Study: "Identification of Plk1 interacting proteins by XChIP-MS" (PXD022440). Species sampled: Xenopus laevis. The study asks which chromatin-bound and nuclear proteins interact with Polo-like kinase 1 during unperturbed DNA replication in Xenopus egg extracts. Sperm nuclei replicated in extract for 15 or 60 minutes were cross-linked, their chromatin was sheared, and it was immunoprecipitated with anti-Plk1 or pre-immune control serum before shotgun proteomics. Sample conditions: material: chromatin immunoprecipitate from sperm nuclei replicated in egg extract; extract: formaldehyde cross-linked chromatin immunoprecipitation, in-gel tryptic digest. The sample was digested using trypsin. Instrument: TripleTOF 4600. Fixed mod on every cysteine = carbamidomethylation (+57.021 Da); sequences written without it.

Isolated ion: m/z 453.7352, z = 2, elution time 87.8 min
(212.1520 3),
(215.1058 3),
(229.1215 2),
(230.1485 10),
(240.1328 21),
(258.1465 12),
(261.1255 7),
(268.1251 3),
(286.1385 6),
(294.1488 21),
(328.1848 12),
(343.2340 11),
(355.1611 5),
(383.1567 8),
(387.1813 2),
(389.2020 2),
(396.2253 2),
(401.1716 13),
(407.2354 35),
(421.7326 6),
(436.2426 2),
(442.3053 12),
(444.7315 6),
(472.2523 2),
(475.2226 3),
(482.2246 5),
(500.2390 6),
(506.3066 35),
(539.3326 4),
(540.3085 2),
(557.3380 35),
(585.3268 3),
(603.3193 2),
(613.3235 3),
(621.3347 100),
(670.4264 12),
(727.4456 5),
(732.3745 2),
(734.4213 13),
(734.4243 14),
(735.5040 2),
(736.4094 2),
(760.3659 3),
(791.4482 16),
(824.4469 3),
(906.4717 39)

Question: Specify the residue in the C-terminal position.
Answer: It is lysine (K).

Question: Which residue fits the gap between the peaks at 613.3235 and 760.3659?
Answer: Gap: 147.0424 | Match: methionine (M) with oxidation | Residue mass: 147.0354

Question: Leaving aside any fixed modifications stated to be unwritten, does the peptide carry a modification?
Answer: Yes, specifically deamidation on N1 and oxidation on M7.

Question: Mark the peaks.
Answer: y5 621.3347 | parent 906.4717 | y5-CH4SO 557.3380 | y4 506.3066 | y3 407.2354 | y2 294.1488 | y7 791.4482 | y6 734.4213 | b4 401.1716 | a3 258.1465 | y4-CH4SO 442.3053 | b4-H2O 383.1567 | b3 286.1385 | parent-H2O^2 444.7315 | b5 500.2390 | b5-H2O 482.2246 | y7-CH4SO 727.4456 | DV internal 215.1058 | b3-H2O 268.1251 | a6 585.3268 | b7 760.3659 | b6 613.3235 | y7^2 396.2253 | LD internal 229.1215 | y5-H2O 603.3193

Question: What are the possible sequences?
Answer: N(+0.98)GLDVLM(+15.99)K - confident

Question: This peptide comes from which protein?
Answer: Mitochondrial 2-oxoglutarate/malate carrier protein (slc25a11.L, Q0IH35), residues 252 to 259.

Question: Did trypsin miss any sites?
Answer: Missed cleavages: none.

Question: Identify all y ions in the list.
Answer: y2, y3, y4, y5, y6 and y7.